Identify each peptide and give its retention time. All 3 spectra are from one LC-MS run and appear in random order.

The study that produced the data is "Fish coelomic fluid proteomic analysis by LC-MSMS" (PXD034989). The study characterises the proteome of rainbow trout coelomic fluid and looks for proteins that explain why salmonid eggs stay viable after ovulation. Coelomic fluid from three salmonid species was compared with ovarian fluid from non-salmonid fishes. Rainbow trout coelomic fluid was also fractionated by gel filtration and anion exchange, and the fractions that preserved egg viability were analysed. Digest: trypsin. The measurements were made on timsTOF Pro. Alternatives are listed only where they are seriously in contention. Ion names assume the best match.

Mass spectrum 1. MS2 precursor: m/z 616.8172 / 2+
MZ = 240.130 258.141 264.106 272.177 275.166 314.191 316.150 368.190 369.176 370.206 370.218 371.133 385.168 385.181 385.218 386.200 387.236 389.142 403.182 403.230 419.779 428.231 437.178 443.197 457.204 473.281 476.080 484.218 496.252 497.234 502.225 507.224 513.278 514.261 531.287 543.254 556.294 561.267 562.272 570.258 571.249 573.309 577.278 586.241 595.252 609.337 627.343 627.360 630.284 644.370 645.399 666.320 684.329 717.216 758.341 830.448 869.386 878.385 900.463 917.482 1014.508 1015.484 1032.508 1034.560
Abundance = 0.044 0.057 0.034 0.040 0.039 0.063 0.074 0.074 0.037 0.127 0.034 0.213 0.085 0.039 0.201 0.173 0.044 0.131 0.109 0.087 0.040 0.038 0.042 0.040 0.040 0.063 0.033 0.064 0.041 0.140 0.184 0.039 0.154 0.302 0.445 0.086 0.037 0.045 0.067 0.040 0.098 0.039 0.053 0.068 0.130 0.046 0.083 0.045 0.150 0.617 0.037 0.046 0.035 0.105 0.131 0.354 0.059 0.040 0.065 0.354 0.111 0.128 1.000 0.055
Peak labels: {"403.230": "y3", "531.287": "y4", "644.370": "y5", "830.448": "y6", "917.482": "y7", "1032.508": "y8", "316.150": "b3", "403.182": "b4", "258.141": "y2-NH3", "385.218": "y3-H2O", "386.200": "y3-NH3", "513.278": "y4-H2O", "514.261": "y4-NH3", "627.343": "y5-NH3", "900.463": "y7-NH3", "1015.484": "y8-NH3", "385.168": "b4-H2O", "571.249": "b5-H2O", "684.329": "b6-H2O", "370.206": "internal-LQQ", "371.133": "internal-DSW-H2O", "385.181": "internal-QQQ", "389.142": "internal-DSW", "428.231": "internal-WLQ", "502.225": "internal-DSWL"}
ID: TVDSWLQQQK - very strong
Eluted at 38.1 min

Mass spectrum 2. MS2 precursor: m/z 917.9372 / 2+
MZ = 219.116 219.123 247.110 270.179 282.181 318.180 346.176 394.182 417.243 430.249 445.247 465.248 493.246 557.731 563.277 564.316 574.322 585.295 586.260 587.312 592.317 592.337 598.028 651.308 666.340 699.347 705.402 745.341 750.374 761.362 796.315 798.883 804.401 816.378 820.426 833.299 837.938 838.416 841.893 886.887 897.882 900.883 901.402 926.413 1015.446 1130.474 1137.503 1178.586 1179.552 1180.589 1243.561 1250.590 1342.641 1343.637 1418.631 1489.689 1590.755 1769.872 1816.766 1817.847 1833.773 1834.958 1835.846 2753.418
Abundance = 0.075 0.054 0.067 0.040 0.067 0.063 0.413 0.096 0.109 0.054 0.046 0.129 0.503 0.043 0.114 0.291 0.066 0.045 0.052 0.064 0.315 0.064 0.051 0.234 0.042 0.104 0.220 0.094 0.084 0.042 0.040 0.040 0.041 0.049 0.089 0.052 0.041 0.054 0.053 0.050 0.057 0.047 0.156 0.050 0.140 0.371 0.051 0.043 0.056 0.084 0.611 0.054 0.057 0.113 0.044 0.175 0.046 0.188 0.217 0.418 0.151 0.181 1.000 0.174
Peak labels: {"318.180": "y3", "417.243": "y4", "651.308": "y6", "901.402": "y8", "1015.446": "y9", "1130.474": "y10", "1243.561": "y11", "1342.641": "y12", "1489.689": "y13", "745.341": "y13(2+)", "247.110": "b2", "346.176": "b3", "493.246": "b4", "592.317": "b5", "705.402": "b6", "820.426": "b7", "1418.631": "b12", "587.312": "y6-CH4SO", "750.374": "y7-CH4SO", "1179.552": "y11-CH4SO", "282.181": "b3-CH4SO", "219.116": "a2", "465.248": "a4", "564.316": "a5"}
ID: M(+15.99)VVFVIDNSYSM(+15.99)VGNK - very strong
Probably co-isolated: C(+57.02)PSQLLLDEDGLTC(+57.02)SK [z=2] - b5 586.260, b6 699.347, y10 1137.503, y11 1250.590
Eluted at 63.7 min

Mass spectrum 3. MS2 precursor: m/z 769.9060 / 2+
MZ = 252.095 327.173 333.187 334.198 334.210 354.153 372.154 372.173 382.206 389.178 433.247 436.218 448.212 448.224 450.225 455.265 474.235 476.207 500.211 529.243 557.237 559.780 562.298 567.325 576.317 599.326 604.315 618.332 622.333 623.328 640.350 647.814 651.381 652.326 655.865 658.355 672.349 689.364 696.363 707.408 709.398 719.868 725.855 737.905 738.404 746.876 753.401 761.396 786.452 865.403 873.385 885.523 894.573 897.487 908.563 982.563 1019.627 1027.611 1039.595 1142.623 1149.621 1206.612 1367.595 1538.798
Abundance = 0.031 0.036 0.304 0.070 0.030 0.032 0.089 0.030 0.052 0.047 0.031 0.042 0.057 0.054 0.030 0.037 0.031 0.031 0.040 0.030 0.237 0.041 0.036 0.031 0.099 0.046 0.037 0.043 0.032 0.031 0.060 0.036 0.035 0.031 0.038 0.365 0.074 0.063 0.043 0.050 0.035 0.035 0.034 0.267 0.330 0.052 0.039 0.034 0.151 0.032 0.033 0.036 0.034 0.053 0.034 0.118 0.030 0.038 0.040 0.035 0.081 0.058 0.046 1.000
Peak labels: {"333.187": "y2", "448.224": "y3", "658.355": "y5", "786.452": "y6", "885.523": "y7", "982.563": "y8", "1039.595": "y9", "372.154": "b3", "500.211": "b4", "557.237": "b5", "1206.612": "b11", "640.350": "y5-H2O", "1149.621": "y10-H2O", "354.153": "b3-H2O", "436.218": "b4-CH4SO", "689.364": "b7-CH4SO", "1142.623": "b11-CH4SO", "529.243": "a5", "737.905": "precursor-CH4SO(2+)", "761.396": "precursor-NH3(2+)", "1538.798": "precursor", "382.206": "internal-QGPV", "738.404": "precursor-CH4SO(2+) 13C"}
ID: (-17.03)-QLM(+15.99)QGPVKPLDWK - very strong
Eluted at 64.2 min